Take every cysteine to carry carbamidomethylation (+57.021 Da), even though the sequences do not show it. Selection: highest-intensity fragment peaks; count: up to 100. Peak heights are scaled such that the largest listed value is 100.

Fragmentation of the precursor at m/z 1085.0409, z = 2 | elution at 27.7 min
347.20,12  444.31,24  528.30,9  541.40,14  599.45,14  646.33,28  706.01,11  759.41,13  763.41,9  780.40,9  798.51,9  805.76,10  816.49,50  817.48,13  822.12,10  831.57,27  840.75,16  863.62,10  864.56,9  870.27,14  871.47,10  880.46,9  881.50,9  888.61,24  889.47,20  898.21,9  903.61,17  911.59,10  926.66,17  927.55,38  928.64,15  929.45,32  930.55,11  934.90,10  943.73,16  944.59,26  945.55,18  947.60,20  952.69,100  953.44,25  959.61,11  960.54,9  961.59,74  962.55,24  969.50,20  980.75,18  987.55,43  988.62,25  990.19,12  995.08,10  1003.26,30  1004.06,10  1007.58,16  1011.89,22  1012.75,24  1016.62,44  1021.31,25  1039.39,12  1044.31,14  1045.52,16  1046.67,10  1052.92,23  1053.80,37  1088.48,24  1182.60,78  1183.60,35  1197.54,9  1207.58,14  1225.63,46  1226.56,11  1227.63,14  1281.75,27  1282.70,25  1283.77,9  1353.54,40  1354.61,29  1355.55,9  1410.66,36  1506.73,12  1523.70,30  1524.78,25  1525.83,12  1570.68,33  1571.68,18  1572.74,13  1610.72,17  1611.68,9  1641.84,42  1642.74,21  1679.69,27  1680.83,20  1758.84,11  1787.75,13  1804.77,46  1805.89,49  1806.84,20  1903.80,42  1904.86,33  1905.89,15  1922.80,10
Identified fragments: 347.20 = y3 or b3-H2O, 444.31 = y4, 528.30 = b4, 541.40 = y10²⁺ or y5-H2O, 599.45 = b5, 646.33 = y6, 706.01 = y13²⁺ or b12²⁺, 759.41 = y7 or b6, 798.51 = y8-H2O, 816.49 = y8, 817.48 = y8+i, 870.27 = b7-H2O, 888.61 = b7, 944.59 = y9, 945.55 = y9+i, 952.69 = y17²⁺, 959.61 = a8, 961.59 = b17²⁺, 969.50 = b8-H2O, 987.55 = b8, 988.62 = b8+i, 1016.62 = y18²⁺, 1088.48 = b9, 1182.60 = y11, 1183.60 = y11+i, 1207.58 = b10-H2O, 1225.63 = b10, 1226.56 = b10+i, 1281.75 = y12, 1282.70 = y12+i, 1353.54 = b11, 1354.61 = b11+i, 1410.66 = y13 or b12, 1506.73 = b13-NH3, 1523.70 = b13, 1524.78 = b13+i, 1570.68 = y14, 1571.68 = y14+i, 1610.72 = b14, 1611.68 = b14+i, 1641.84 = y15, 1642.74 = y15+i, 1804.77 = y16, 1805.89 = y16+i, 1903.80 = y17, 1904.86 = y17+i
Peptide candidates:
1. HKVYACEVTHQGLSS[Formyl]PVTK	0.70
2. HKVYACEVTHQGLSSPVT[Formyl]K	0.10
3. HKVYACEVTHQGLS[Formyl]SPVTK	0.05

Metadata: Derived from Homo sapiens. Protein cleavage by trypsin. Instrument = LTQ Orbitrap Velos; fragmentation = CID. Fragments were measured at unit resolution, so match them within 0.5 m/z.